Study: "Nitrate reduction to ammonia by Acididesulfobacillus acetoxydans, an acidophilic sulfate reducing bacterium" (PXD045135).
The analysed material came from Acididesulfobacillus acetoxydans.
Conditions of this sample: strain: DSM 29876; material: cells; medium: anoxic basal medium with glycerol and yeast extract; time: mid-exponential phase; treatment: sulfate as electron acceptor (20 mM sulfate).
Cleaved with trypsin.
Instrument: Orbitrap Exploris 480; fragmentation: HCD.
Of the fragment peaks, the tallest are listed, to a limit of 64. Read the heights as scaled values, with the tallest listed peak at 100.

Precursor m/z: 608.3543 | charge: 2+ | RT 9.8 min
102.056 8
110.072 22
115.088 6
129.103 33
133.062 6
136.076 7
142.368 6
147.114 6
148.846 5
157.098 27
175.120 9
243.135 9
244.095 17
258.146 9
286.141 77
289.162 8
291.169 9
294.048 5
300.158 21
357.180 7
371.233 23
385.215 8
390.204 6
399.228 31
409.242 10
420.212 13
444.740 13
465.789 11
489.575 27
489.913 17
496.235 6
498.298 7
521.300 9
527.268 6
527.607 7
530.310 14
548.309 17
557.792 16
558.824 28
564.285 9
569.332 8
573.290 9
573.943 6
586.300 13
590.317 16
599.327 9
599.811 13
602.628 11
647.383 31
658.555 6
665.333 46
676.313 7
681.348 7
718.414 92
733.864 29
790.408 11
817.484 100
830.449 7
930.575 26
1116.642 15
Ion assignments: 817.48 (y8), 718.41 (y7), 286.14 (b3), 129.10 (a2), 647.38 (y6), 399.23 (b4), 558.82 (y11++), 157.10 (b2), 930.58 (y9), 371.23 (a4), 300.16 (int GEI), 548.31 (y5), 1116.64 (y11), 530.31 (y10++), 420.21 (y4), 465.79 (y9++), 409.24 (y8++), 243.14 (int EI), 258.15 (a3), 521.30 (y10-H2O++), 291.17 (y3), 102.06 (immonium E), 569.33 (b6), 498.30 (b5), 147.11 (y1)
Peptide call: VGEIVAVKEGSK, secure, 99%
PTMs: none | Chemical formula: C53H94N14O18 | Mass error: +5.7 ppm | Share of listed intensity explained: 61% | Protein match: Small ribosomal subunit protein uS4 (rpsD, A0A8S0XVB0) | Position in protein: 142-153 | Residues the ladder does not order: G10-S11